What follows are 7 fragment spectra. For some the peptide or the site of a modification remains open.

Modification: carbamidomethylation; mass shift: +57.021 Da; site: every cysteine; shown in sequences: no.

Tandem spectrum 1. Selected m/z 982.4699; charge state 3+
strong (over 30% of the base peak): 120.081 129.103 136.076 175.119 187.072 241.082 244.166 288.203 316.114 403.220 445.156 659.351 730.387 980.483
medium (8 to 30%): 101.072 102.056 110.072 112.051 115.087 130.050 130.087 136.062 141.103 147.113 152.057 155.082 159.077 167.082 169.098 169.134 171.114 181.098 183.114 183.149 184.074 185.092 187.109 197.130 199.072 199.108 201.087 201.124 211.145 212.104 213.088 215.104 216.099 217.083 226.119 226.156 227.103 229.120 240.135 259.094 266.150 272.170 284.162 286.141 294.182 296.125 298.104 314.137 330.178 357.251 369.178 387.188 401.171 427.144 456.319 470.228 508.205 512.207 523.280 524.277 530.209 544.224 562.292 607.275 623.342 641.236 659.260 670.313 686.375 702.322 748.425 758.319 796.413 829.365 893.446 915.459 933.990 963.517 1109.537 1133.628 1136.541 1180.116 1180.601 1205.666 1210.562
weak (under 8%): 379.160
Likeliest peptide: LGTDTPPVRPVSAYS(ph)LTESYAPGAGTTR at M+1
Assignment confidence: possible
Could also be: LGTDTPPVRPVS(ph)AYSLTESYAPGAGTTR at M+1 (possible)
The site of the modification is ambiguous.
Peak identities under the best match:
102.056 imm(E)
136.076 imm(Y)
171.114 b2
175.119 y1
226.119 internal APG
244.166 a3
266.150 internal PVS-H2O
284.162 internal PVS
294.182 internal PPV
296.125 internal DTP-H2O
314.137 internal DTP
330.178 y7++
369.178 b4-H2O
387.188 b4
470.228 b5-H2O
562.292 y6
659.351 y7
730.387 y8
893.446 y9
933.990 b18-H3PO4++
980.483 y10
1109.537 y11
1133.628 b11
1180.116 y23-H3PO4++
1210.562 y12

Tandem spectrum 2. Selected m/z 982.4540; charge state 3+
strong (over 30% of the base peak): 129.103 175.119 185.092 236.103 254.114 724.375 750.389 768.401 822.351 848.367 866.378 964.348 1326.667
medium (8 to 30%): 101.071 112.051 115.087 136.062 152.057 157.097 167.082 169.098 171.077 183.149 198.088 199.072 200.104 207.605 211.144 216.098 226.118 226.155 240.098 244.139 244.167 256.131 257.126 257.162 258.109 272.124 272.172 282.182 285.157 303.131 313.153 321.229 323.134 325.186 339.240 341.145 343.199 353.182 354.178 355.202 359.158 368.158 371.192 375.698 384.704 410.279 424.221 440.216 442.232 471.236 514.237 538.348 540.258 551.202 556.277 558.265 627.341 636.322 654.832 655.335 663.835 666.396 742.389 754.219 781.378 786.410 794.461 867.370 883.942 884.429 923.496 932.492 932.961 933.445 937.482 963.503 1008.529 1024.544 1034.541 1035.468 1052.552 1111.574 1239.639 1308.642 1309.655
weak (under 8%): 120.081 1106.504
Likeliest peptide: KPLAQQQETSQSPSSVAGGVPLS(ph)GTSS(ph)R at M+1
Assignment confidence: possible
Could also be: KPLAQQQETSQSPSSVAGGVPLSGTS(ph)S(ph)R at M+1 (unlikely); KPLAQQQETSQSPSSVAGGVPLSGT(ph)SS(ph)R at M+1 (unlikely); KPLAQQQETSQSPSSVAGGVPLS(ph)GT(ph)SSR at M+1 (unlikely)
The site of the modification is ambiguous.
Peak identities under the best match:
101.071 imm(Q)
175.119 y1
226.155 b2
244.139 y2-H3PO4
254.114 internal SPS-H2O
272.124 internal SPS
282.182 internal PLA
285.157 internal VAGG
303.131 internal SQS
313.153 internal QSP
321.229 b3-H2O
325.186 b6-NH3++
339.240 b3
341.145 internal QET-H2O
359.158 internal QET
371.192 internal PSSV
410.279 b4
442.232 internal PSSVA
654.832 b12-H2O++
655.335 b12-H2O++ iso1
663.835 b12++
666.396 b6
754.219 y6
794.461 b7
866.378 y8-H3PO4
923.496 b8
932.961 b19-NH3++
964.348 y8
1024.544 b9
1111.574 b10
1239.639 b11
1308.642 b12-H2O
1309.655 b12-NH3
1326.667 b12

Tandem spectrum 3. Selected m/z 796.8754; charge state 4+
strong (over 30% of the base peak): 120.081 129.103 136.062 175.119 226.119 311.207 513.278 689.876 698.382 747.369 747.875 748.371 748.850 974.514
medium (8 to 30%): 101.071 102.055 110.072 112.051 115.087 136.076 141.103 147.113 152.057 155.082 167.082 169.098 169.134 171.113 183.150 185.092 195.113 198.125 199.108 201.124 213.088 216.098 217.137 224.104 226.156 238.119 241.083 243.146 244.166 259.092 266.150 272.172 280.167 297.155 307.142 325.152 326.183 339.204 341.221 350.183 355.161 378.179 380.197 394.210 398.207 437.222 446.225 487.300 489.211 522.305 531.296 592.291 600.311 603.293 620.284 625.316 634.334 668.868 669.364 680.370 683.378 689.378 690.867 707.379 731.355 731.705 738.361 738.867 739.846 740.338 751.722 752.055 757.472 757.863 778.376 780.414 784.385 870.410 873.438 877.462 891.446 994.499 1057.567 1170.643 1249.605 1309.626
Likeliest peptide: ASS(ph)PAPGAIPPAPVS(ph)PTSKPSYAPGHSPPGSR at M+2
Assignment confidence: possible
Could also be: ASS(ph)PAPGAIPPAPVSPTS(ph)KPSYAPGHSPPGSR at M+2 (unlikely); AS(ph)SPAPGAIPPAPVS(ph)PTSKPSYAPGHSPPGSR at M+2 (unlikely); ASS(ph)PAPGAIPPAPVSPT(ph)SKPSYAPGHSPPGSR at M+2 (unlikely)
The site of the modification is ambiguous.
Peak identities under the best match:
110.072 imm(H)
136.076 imm(Y)
175.119 y1
325.152 b4-H3PO4
446.225 y9++
513.278 y5
600.311 y6
784.385 y23+++
873.438 y9-H2O
891.446 y9
994.499 y20-H3PO4++
1309.626 y13

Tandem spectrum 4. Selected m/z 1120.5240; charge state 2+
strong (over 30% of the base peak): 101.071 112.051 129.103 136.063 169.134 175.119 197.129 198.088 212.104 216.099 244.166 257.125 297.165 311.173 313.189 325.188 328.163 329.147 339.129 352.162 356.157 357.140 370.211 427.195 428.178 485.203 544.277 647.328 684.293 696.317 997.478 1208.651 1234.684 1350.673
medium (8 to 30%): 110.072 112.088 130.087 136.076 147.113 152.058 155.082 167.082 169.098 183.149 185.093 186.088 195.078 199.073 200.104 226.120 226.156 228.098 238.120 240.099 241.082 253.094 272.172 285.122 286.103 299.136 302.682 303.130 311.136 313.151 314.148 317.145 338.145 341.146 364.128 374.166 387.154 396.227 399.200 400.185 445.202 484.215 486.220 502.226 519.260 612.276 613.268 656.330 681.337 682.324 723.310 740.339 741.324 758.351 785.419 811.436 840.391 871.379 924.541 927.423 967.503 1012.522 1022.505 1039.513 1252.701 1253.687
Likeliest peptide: QSSAAGQAGMPVNLSGTGLTS(ph)PK at M+1
Assignment confidence: probable
Peak identities:
101.071 a1
129.103 y1-H2O
130.087 y1-NH3
147.113 y1
198.088 b2-H2O
199.073 b2-NH3
200.104 internal AAG
216.099 b2
226.156 y2-H2O
244.166 y2
257.125 internal AGQ
285.122 b3-H2O
286.103 b3-NH3
303.130 b3
311.173 internal PVN
313.189 y3-H3PO4
314.148 internal GQAG
317.145 internal SSAA
328.163 internal AAGQ
356.157 b4-H2O
357.140 b4-NH3
374.166 b4
427.195 b5-H2O
428.178 b5-NH3
445.202 b5
484.215 b6-H2O
485.203 b6-NH3
502.226 b6
612.276 b7-H2O
613.268 b7-NH3
682.324 y6
684.293 b8-NH3
740.339 b9-H2O
741.324 b9-NH3
758.351 b9
840.391 y8
871.379 b10-H2O
927.423 y9
1022.505 y10-H2O
1252.701 y13-H3PO4
1350.673 y13

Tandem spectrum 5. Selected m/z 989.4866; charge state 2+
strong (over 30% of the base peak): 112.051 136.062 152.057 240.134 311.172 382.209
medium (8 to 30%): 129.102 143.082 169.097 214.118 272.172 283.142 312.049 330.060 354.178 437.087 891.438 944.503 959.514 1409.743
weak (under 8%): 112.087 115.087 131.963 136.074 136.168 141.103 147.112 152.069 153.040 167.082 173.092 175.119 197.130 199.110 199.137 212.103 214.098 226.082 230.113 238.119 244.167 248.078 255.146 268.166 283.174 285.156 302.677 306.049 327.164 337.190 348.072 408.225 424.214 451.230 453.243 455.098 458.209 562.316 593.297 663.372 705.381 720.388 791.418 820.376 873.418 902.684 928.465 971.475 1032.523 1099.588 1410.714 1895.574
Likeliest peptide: AAAASVPAAAAS(ph)PAAGTATATAK
Assignment confidence: confident
Peak identities:
115.087 a2
129.102 y1-H2O
143.082 b2
147.112 y1
214.118 b3
285.156 b4
354.178 b5-H2O
453.243 b6-H2O
562.316 y6
663.372 y7
705.381 y17-H3PO4++
720.388 y8
791.418 y9
959.514 y11
1099.588 y13-H3PO4
1409.743 y17-H3PO4

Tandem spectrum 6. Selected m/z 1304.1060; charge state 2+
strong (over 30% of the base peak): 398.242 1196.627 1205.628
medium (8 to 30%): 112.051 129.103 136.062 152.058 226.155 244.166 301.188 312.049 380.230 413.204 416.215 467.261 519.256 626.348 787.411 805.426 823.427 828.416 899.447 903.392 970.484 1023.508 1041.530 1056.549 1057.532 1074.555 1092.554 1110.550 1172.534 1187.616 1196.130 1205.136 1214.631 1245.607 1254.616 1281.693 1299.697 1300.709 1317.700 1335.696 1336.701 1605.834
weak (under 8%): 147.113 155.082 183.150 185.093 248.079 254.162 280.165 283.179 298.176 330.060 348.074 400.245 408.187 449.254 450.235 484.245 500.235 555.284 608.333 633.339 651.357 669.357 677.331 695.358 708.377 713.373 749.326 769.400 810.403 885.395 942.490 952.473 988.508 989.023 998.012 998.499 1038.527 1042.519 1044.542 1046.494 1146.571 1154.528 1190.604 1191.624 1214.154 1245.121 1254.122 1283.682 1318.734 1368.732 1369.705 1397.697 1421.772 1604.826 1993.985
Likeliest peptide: KAESPLSDAAAS(ph)PKPTAPGPSS(ph)PGPK at M+2
Assignment confidence: probable
Peak identities:
129.103 y1-H2O
147.113 y1
226.155 y2-H2O
244.166 y2
280.165 internal SPL-H2O
283.179 y3-H2O
298.176 internal SPL
301.188 y3
380.230 y4-H2O
398.242 y4
413.204 internal PLSD
416.215 b4
467.261 y5-H3PO4
608.333 b6-H2O
626.348 b6
651.357 y7-H3PO4
708.377 y8-H3PO4
713.373 b7
749.326 y7
805.426 y9-H3PO4
810.403 b8-H2O
828.416 b8
885.395 y9-H2O
899.447 b9
903.392 y9
942.490 a10
952.473 b10-H2O
970.484 b10
1023.508 b11-H2O
1041.530 b11
1074.555 y12-H3PO4
1110.550 b12-H3PO4
1154.528 y12-H2O
1172.534 y12
1254.122 prec-H3PO4++
1254.616 prec-H3PO4++ iso1
1299.697 y14-H3PO4
1300.709 y14-H3PO4 iso1
1335.696 b14-H3PO4
1336.701 b14-H3PO4 iso1
1397.697 y14
1604.826 b17-H3PO4
1605.834 b17-H3PO4 iso1

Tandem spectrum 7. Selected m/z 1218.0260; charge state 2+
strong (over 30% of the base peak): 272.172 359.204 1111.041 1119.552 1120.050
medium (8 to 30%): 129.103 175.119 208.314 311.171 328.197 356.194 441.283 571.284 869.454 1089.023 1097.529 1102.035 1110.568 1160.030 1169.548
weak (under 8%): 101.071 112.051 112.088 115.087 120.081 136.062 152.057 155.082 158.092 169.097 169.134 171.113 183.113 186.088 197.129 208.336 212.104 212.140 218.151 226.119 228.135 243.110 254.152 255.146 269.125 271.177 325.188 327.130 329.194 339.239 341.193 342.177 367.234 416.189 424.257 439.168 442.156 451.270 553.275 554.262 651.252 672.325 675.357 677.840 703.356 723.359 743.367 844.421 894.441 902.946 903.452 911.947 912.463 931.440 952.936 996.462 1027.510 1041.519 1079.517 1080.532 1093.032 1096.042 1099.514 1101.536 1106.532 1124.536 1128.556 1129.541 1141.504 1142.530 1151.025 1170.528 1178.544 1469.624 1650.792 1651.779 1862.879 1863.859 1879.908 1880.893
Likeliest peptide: QGT(ph)FPGNLSRTPS(ph)STATPDSPR at M+1
Assignment confidence: possible
Could also be: QGT(ph)FPGNLSRT(ph)PSSTATPDSPR at M+1 (unlikely); QGT(ph)FPGNLSRTPSS(ph)TATPDSPR at M+1 (unlikely)
The site of the modification is ambiguous.
Peak identities under the best match:
101.071 a1
112.088 imm(R-NH3)
120.081 imm(F)
158.092 a2
175.119 y1
186.088 b2
255.146 y2-NH3
269.125 b3-H3PO4
272.172 y2
341.193 y3-H2O
342.177 y3-NH3
359.204 y3
416.189 b4-H3PO4
553.275 y5-H2O
554.262 y5-NH3
571.284 y5
672.325 y6
677.840 y13-H3PO4++
743.367 y7
844.421 y8
911.947 y18-H3PO4++
931.440 y9
1097.529 y11-H3PO4

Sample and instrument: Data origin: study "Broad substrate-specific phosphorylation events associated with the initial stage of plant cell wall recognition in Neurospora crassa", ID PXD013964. Sample from Neurospora crassa. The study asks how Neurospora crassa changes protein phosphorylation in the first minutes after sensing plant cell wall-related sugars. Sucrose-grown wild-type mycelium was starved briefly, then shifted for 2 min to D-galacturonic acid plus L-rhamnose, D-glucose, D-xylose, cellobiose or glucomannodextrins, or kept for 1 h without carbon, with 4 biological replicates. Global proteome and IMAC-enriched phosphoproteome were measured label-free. Protease used: trypsin. Tandem mass spectra were obtained on Q Exactive.